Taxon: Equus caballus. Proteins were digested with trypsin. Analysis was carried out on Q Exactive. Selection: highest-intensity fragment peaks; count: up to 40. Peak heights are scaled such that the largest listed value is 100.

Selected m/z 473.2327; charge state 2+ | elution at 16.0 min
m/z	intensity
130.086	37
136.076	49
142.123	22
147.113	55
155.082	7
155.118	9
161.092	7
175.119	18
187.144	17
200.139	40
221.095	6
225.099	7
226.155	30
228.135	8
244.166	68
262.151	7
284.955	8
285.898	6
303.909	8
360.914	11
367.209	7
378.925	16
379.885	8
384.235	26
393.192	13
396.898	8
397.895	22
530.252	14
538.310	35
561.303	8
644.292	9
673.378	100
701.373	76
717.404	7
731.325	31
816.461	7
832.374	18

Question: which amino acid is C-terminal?
Arginine (R)

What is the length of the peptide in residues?
Length: 8 residues.

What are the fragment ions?
175.119 is y1 +R; 262.151 is y2 +S; 393.192 is y3 +M; 530.252 is y4 +H; 644.292 is y5 +N; 731.325 is y6 +S; 832.374 is y7 +T; 187.144 is a2

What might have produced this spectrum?
* ITSNHMSR (confidence 99%)

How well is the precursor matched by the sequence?
From the calculated m/z, 473.2322, an error of +1.1 ppm follows.

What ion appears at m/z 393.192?
mz=393.192; ion=y3; description=the last 3 residues (MSR), charge 1+